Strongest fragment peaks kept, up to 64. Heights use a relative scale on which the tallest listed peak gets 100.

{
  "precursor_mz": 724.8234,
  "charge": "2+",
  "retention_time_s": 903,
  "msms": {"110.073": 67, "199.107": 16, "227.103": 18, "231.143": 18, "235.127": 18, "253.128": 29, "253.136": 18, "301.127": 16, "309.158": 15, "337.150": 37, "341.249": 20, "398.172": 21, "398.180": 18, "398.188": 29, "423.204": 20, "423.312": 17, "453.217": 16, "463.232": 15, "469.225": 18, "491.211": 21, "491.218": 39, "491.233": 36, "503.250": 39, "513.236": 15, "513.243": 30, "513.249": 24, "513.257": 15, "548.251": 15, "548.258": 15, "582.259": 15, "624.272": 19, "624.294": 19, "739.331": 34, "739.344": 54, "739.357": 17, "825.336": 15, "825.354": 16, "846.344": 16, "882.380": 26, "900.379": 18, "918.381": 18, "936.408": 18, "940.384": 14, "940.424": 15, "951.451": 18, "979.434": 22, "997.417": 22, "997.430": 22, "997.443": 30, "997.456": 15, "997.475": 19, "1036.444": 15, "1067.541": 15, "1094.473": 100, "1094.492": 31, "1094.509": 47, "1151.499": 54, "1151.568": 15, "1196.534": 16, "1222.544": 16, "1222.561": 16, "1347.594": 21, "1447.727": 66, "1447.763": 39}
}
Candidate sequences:
1. EPAGPGGGSPEPYHP [99%]
Elemental formula: C64H89N17O22; Monoisotopic mass: 1447.6368 Da; Precursor error: -3.1 ppm; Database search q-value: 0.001; Taxon: Homo sapiens; Observed mass: 1447.632 Da
Peak annotations: [(110.073, "imm(H)"), (1151.499, "y12"), (739.344, "y6"), (491.218, "b6-18"), (337.150, "b4-18"), (1094.492, "y11"), (513.243, "y4"), (997.443, "y10"), (253.128, "y2"), (979.434, "y10-18"), (624.272, "y5-18"), (918.381, "b11-18"), (227.103, "b2"), (936.408, "b11"), (398.180, "y3-18"), (453.217, "int(PGGGSP)"), (1196.534, "b13"), (1222.544, "y13"), (199.107, "a2"), (548.251, "b7-18"), (940.424, "y9")]

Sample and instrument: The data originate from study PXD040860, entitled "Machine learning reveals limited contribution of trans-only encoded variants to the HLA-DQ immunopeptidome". Origin (species): Homo sapiens. Sample details: run type: fraction series; strain: IHW09043; material: HLA-homozygous B lymphoblastoid cells; medium: RPMI with 15% fetal bovine serum and sodium pyruvate; extract: HLA-DQ-bound peptides (SPVL3 antibody affinity eluate); fraction: RP-HPLC fraction 17. No protease step here; the peptides were measured undigested. The instrument in this experiment was TripleTOF 5600.